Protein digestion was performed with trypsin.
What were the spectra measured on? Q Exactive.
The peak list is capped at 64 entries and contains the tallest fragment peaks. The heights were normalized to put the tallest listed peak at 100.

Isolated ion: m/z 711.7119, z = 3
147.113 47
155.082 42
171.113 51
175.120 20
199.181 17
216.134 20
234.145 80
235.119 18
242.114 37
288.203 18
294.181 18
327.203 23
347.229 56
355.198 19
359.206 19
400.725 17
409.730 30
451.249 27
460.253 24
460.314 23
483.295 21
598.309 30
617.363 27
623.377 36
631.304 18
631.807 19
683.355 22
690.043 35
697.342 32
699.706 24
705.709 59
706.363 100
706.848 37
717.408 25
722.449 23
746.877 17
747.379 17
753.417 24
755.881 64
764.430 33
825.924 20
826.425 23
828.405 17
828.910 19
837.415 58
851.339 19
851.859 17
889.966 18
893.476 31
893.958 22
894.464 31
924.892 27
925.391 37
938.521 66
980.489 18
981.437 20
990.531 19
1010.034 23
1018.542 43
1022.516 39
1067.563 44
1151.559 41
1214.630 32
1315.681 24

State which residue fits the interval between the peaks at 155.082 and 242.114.
Gap of 87.032 observed, consistent with residue mass 87.032 for serine (S).

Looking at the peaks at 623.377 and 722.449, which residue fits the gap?
With a residue mass of 99.068, valine (V) matches the gap of 99.072.

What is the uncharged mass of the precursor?
2132.114 Da, found by subtracting 1.00728 from the m/z and multiplying the difference by 3.

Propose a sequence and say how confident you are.
PGSIKPHTTFESEVYILSK
Confidence: near certain, 99%

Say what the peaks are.
mz,ion
147.11,y1
155.08,b2
216.13,y2-H2O
234.15,y2
235.12,internal PH
242.11,b3
327.20,a4
347.23,y3
355.20,b4
359.21,b7++
400.73,b8-H2O++
409.73,b8++
451.25,b9-H2O++
460.25,b9++
460.31,y4
483.30,b5
598.31,b11++
623.38,y5
697.34,b13-H2O++
705.71,p-H2O+++
717.41,b7
722.45,y6
746.88,b14-H2O++
747.38,b14-H2O++ isotope
755.88,b14++
825.92,y14++
826.43,y14++ isotope
828.41,b15-H2O++
828.91,b15-H2O++ isotope
837.42,b15++
889.97,y15++
893.96,b16++
894.46,b16++ isotope
938.52,y8
1010.03,y18-NH3++
1018.54,y18++
1067.56,y9
1214.63,y10
1315.68,y11

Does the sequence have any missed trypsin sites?
Zero.

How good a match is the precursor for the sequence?
The calculated m/z comes out at 711.7124, for an error of -0.7 ppm.

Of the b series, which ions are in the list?
b2, b3, b4, b5, b7, b8, b9, b11, b14, b15 and b16.